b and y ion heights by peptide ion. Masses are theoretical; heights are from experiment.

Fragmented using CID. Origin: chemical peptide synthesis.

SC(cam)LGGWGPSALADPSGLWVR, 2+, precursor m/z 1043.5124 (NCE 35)
460.2667 100 y3+
573.3508 20 y4+
630.3722 40 y5+
661.2762 80 b6+
713.3779 10 y14++
717.4042 20 y6+
718.2977 50 b7+
806.4175 40 y15++
814.4570 999 y7+
815.3505 190 b8+
834.9283 50 y16++
863.4390 60 y17++
902.3825 30 b9+
919.9810 150 y18++
929.4839 340 y8+
973.4196 90 b10+
999.9963 20 y19++
1000.5211 320 y9+
1086.5037 120 b11+
1113.6051 250 y10+
1157.5408 130 b12+
1184.6422 80 y11+
1271.6743 50 y12+
1272.5677 509 b13+
1368.7271 320 y13+
1369.6205 100 b14+
1425.7485 589 y14+
1456.6526 30 b15+
1611.8278 40 y15+
1626.7581 110 b17+
1668.8492 30 y16+
1725.8707 40 y17+
1812.8374 30 b18+
1911.9058 60 b19+

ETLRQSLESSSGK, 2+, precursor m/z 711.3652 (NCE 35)
204.1343 39 y2+
291.1663 215 y3+
378.1983 157 y4+
465.2303 666 y5+
479.2536 39 b8++
500.2827 118 b4+
539.7780 39 y10++
594.2729 294 y6+
596.3200 137 y11++
628.3413 98 b5+
638.3124 78 b12++
646.8439 725 y12++
715.3734 20 b6+
794.3890 176 y8+
828.4574 294 b7+
922.4476 137 y9+
957.5000 999 b8+
1044.5320 274 b9+
1078.5487 39 y10+
1131.5641 274 b10+
1191.6328 39 y11+
1218.5961 294 b11+
1275.6176 333 b12+

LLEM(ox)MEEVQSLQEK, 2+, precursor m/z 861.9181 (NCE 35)
276.1554 80 y2+
356.2180 50 b3+
404.2140 290 y3+
503.2534 120 b4+
517.2980 220 y4+
604.3301 999 y5+
610.7950 20 y10++
634.2939 140 b5+
684.3127 60 y11++
732.3887 869 y6+
748.8340 330 y12++
763.3365 200 b6+
805.3760 60 y13++
831.4570 559 y7+
892.3791 190 b7+
960.4996 519 y8+
991.4475 509 b8+
1089.5422 500 y9+
1119.5061 430 b9+
1206.5381 130 b10+
1220.5828 280 y10+
1319.6222 190 b11+
1367.6182 170 y11+
1447.6808 100 b12+
1496.6608 70 y12+
1576.7233 60 b13+

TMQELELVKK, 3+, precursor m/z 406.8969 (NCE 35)
147.1128 20 y1+
233.0954 110 b2+
244.1838 30 y4++
275.2078 10 y2+
308.7050 10 y5++
361.1540 10 b3+
365.2471 40 y6++
374.2762 30 y3+
429.7684 50 y7++
487.3603 50 y4+
490.1966 70 b4+
493.7977 999 y8++
559.3179 170 y9++
603.2807 10 b5+
616.4028 20 y5+
729.4869 10 y6+
732.3232 10 b6+

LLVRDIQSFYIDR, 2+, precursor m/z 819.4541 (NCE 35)
290.1459 30 y2+
326.2438 20 b3+
355.7316 10 b6++
403.2299 50 y3+
463.2769 10 b8++
482.3449 120 b4+
536.8111 10 b9++
566.2933 140 y4+
597.3719 480 b5+
618.3428 20 b10++
656.8359 80 y10++
674.8848 20 b11++
706.3701 160 y11++
710.4559 70 b6+
713.3617 120 y5+
732.3983 10 b12++
762.9121 40 y12++
800.3937 290 y6+
838.5145 160 b7+
925.5466 120 b8+
928.4523 250 y7+
1041.5364 559 y8+
1072.6150 270 b9+
1156.5634 390 y9+
1235.6783 240 b10+
1348.7623 120 b11+
1463.7893 999 b12+

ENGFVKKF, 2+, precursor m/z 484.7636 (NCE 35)
166.0863 428 y1+
294.1812 428 y2+
363.2209 143 y6++
402.2242 714 b7++
420.2423 999 y7++
422.2762 285 y3+
521.3446 285 y4+
725.4344 285 y6+
803.4410 285 b7+

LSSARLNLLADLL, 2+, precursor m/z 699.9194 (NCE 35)
201.1234 20 b2+
245.1860 60 y2+
288.1554 10 b3+
314.6925 10 b6++
360.2129 40 y3+
428.2560 20 b8++
431.2500 60 y4+
484.7980 70 b9++
515.2936 60 b5+
520.8268 80 y9++
544.3341 190 y5+
556.3453 30 y10++
577.8300 999 b11++
599.8613 50 y11++
628.3777 80 b6+
634.3721 719 b12++
643.3774 210 y12++
657.4182 70 y6+
742.4206 90 b7+
771.4611 20 y7+
855.5047 230 b8+
884.5452 20 y8+
968.5887 360 b9+
1039.6259 290 b10+
1040.6462 170 y9+
1154.6528 270 b11+
1198.7155 10 y11+
1267.7368 30 b12+

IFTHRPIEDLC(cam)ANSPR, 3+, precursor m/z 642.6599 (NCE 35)
261.1598 40 b2+
272.1717 20 y2+
352.6609 30 y6++
359.2037 30 y3+
362.2074 20 b3+
409.2029 10 y7++
433.2558 20 b7++
473.2467 100 y4+
497.7771 40 b8++
499.2664 40 b4+
531.2377 10 y9++
544.2838 190 y5+
555.2905 180 b9++
611.8326 120 b10++
636.3061 70 y11++
655.3674 40 b5+
691.8479 90 b11++
704.3145 220 y6+
714.3566 130 y12++
727.3665 50 b12++
782.8861 290 y13++
784.3879 70 b13++
817.3985 130 y7+
827.9039 20 b14++
833.4099 999 y14++
906.9442 130 y15++
932.4254 40 y8+
1061.4680 30 y9+
1109.5739 20 b9+
1222.6578 20 b10+

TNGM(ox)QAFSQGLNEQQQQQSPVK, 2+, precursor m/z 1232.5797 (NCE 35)
420.1548 20 b4+
430.2660 110 y4+
548.2133 30 b5+
558.3246 70 y5+
619.2504 30 b6+
686.3832 120 y6+
766.3188 90 b7+
814.4418 160 y7+
853.3509 30 b8+
923.4581 10 y16++
942.5003 220 y8+
958.9767 20 y17++
981.4095 130 b9+
1023.0060 50 y18++
1038.4309 40 b10+
1070.5588 310 y9+
1096.5237 70 y19++
1125.0344 340 y20++
1151.5150 130 b11+
1182.0559 50 y21++
1199.6014 340 y10+
1265.5579 70 b12+
1313.6444 699 y11+
1394.6005 110 b13+
1426.7285 140 y12+
1483.7500 999 y13+
1522.6591 100 b14+
1611.8085 250 y14+
1650.7177 90 b15+
1698.8406 879 y15+
1778.7762 100 b16+
1845.9089 430 y16+
1906.8348 70 b17+
1916.9460 180 y17+

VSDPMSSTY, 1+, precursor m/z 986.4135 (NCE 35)
530.2279 150 b5+
617.2599 280 b6+
685.2861 859 y6+
704.2920 519 b7+
800.3131 230 y7+
805.3397 999 b8+
887.3452 50 y8+

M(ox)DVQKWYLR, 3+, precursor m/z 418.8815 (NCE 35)
175.1190 187 y1+
226.1368 62 y3++
263.0696 250 b2+
288.2030 624 y2+
319.1765 375 y4++
362.1380 312 b3+
383.2239 624 y5++
402.6891 375 b6++
447.2532 437 y6++
451.2664 999 y3+
484.2207 125 b7++
490.1966 187 b4+
496.7874 999 y7++
554.3009 749 y8++
618.2916 187 b5+
637.3456 437 y4+

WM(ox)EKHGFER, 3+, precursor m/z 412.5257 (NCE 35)
175.1190 333 y1+
304.1616 100 y2+
323.1588 699 y5++
334.1220 166 b2+
364.6629 233 b5++
387.2063 566 y6++
393.1736 266 b6++
451.2299 433 y3+
463.1646 166 b3+
508.2514 766 y4+
525.2453 999 y8++
531.2291 566 b8++
591.2595 100 b4+
645.3104 200 y5+

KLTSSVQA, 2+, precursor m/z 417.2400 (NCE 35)
218.1135 130 y2+
242.1863 40 b2+
308.6869 70 b6++
317.1819 50 y3+
343.2340 90 b3+
372.7162 999 b7++
404.2140 30 y4+
430.2660 30 b4+
491.2460 60 y5+
517.2980 50 b5+
592.2937 40 y6+
616.3665 420 b6+
744.4250 250 b7+